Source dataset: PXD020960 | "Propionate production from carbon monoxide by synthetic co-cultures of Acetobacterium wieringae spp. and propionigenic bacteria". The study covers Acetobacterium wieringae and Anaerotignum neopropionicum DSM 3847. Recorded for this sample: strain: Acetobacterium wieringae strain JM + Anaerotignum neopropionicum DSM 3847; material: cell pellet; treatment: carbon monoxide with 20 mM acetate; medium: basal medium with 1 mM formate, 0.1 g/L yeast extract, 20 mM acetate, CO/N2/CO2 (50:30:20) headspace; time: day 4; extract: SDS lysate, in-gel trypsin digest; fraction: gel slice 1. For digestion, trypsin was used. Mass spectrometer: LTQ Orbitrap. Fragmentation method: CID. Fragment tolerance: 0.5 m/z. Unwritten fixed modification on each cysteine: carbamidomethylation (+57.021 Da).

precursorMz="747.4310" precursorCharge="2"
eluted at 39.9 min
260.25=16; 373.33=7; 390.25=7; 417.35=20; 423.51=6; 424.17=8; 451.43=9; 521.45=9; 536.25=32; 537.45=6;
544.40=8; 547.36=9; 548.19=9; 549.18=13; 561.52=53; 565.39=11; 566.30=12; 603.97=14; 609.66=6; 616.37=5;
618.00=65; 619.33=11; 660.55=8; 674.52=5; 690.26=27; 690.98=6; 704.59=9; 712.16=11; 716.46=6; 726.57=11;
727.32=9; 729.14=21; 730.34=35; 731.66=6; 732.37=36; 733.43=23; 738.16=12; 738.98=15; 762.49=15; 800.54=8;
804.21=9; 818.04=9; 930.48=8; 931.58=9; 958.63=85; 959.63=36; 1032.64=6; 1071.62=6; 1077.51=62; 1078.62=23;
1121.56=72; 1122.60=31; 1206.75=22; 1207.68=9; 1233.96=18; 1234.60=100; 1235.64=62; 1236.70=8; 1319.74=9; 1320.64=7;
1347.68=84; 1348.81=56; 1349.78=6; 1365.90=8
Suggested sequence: LFRPFAPEYLLK
How sure: 99%
Formula: C75H112N16O16
Calculated mass: 1492.8442 Da
Precursor error: +2.2 ppm
Backbone bonds with an ion: 7 of 11
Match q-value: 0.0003
Source protein: Pyruvate:ferredoxin oxidoreductase (nifJ, A0A1F2PLS7)
Protein positions: 304-315
Measured neutral mass: 1492.847 Da
Order not fixed by the main ion series: F2-R3, P4-A6, P7-E8
Marked peaks: y2 (260.25); y3 (373.33); b3 or y7²⁺ (417.35); y4 (536.25); b9²⁺ (561.52); b11²⁺ (674.52); y11²⁺ (690.98); b6 (732.37); precursor-H2O²⁺ (738.16); y6 (762.49); a8 (930.48); b8 (958.63); b8 iso1 (959.63); y9 (1077.51); y9 iso1 (1078.62); b9 (1121.56); b9 iso1 (1122.60); b10 (1234.60); b10 iso1 (1235.64); a11 (1319.74); b11 (1347.68); b11 iso1 (1348.81)